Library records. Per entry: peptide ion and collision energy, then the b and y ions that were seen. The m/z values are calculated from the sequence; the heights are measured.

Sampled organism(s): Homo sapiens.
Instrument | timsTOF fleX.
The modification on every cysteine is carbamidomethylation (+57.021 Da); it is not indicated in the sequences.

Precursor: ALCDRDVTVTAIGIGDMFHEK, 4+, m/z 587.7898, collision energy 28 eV
(345.159, 281) "b(3)", (403.679, 364) "y(6)++", (413.214, 235) "y(3)", (415.695, 341) "b(7)++", (432.189, 373) "y(7)++", (460.186, 41) "b(4)", (466.219, 741) "b(8)++", (488.731, 272) "y(8)++", (515.753, 419) "b(9)++", (517.242, 576) "y(9)++",
(560.283, 175) "y(4)", (566.277, 608) "b(10)++", (573.784, 262) "y(10)++", (601.795, 396) "b(11)++", (609.303, 290) "y(11)++", (616.287, 175) "b(5)", (658.337, 345) "b(12)++", (659.827, 990) "y(12)++", (686.848, 267) "b(13)++", (691.323, 290) "y(5)",
(709.361, 400) "y(13)++", (731.314, 249) "b(6)", (743.390, 92) "b(14)++", (759.885, 322) "y(14)++", (806.350, 424) "y(6)", (830.383, 212) "b(7)", (863.372, 999) "y(7)", (931.430, 180) "b(8)", (976.456, 249) "y(8)", (1002.496, 207) "y(18)++",
(1030.499, 230) "b(9)", (1033.477, 810) "y(9)", (1131.546, 152) "b(10)", (1146.561, 262) "y(10)", (1202.583, 262) "b(11)", (1217.598, 157) "y(11)", (1318.646, 51) "y(12)", (1372.689, 60) "b(13)"

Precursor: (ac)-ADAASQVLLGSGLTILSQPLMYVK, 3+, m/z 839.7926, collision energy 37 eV
(246.181, 209) "y(2)", (300.119, 387) "b(3)", (371.156, 387) "b(4)", (409.245, 165) "y(3)", (458.188, 369) "b(5)", (539.802, 274) "y(9)++", (540.285, 187) "y(4)", (586.247, 517) "b(6)", (596.344, 113) "y(10)++", (646.868, 348) "y(11)++",
(653.369, 313) "y(5)", (685.315, 999) "b(7)", (750.422, 886) "y(6)", (798.399, 547) "b(8)", (803.947, 39) "y(15)++", (860.489, 217) "y(16)++", (878.480, 374) "y(7)", (911.483, 352) "b(9)", (917.031, 230) "y(17)++", (965.512, 917) "y(8)",
(966.566, 148) "y(18)++", (968.505, 261) "b(10)", (1030.595, 235) "y(19)++", (1055.537, 100) "b(11)", (1074.111, 96) "y(20)++", (1078.597, 426) "y(9)", (1109.629, 530) "y(21)++", (1191.681, 213) "y(10)", (1225.642, 100) "b(13)", (1292.728, 152) "y(11)",
(1326.690, 148) "b(14)", (1462.834, 48) "y(13)", (1549.866, 87) "y(14)", (1606.887, 48) "y(15)"

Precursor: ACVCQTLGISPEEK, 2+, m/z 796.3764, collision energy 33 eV
(491.174, 545) "b(4)", (502.251, 999) "y(4)", (589.283, 954) "y(5)", (720.280, 605) "b(6)", (759.388, 136) "y(7)", (872.472, 878) "y(8)", (973.520, 182) "y(9)", (1003.470, 469) "b(9)", (1187.555, 394) "b(11)", (1261.609, 802) "y(11)"

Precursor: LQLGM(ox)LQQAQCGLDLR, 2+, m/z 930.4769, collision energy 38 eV
(242.150, 670) "b(2)", (288.203, 659) "y(2)", (355.234, 593) "b(3)", (403.230, 263) "y(3)", (516.314, 472) "y(4)", (559.291, 560) "b(5)", (573.336, 571) "y(5)", (672.375, 417) "b(6)", (733.366, 999) "y(6)", (800.433, 99) "b(7)",
(861.425, 99) "y(7)", (928.492, 373) "b(8)", (932.462, 318) "y(8)", (999.529, 99) "b(9)", (1060.520, 494) "y(9)", (1127.588, 626) "b(10)", (1188.579, 285) "y(10)", (1287.618, 384) "b(11)", (1301.663, 132) "y(11)", (1457.724, 406) "b(13)"

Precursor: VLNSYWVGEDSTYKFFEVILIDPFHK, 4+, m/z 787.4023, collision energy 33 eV
(528.293, 741) "y(4)", (577.298, 999) "b(5)", (756.404, 292) "y(6)", (869.488, 471) "y(7)", (1081.641, 517) "y(9)", (1143.078, 629) "y(19)++"

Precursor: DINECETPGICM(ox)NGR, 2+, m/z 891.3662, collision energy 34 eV
(343.161, 517) "b(3)", (346.183, 530) "y(3)", (493.219, 177) "y(4)", (632.234, 435) "b(5)", (653.249, 503) "y(5)", (761.277, 353) "b(6)", (823.355, 150) "y(7)", (862.325, 265) "b(7)", (920.408, 999) "y(8)", (1016.399, 374) "b(9)",
(1021.455, 272) "y(9)", (1129.483, 619) "b(10)", (1150.498, 387) "y(10)", (1310.529, 61) "y(11)", (1553.614, 129) "y(13)"

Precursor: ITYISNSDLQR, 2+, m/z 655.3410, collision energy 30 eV
(378.202, 556) "b(3)", (491.286, 386) "b(4)", (531.289, 641) "y(4)", (578.318, 358) "b(5)", (618.321, 811) "y(5)", (732.363, 330) "y(6)", (819.396, 999) "y(7)", (932.480, 462) "y(8)", (1095.543, 217) "y(9)", (1196.591, 245) "y(10)"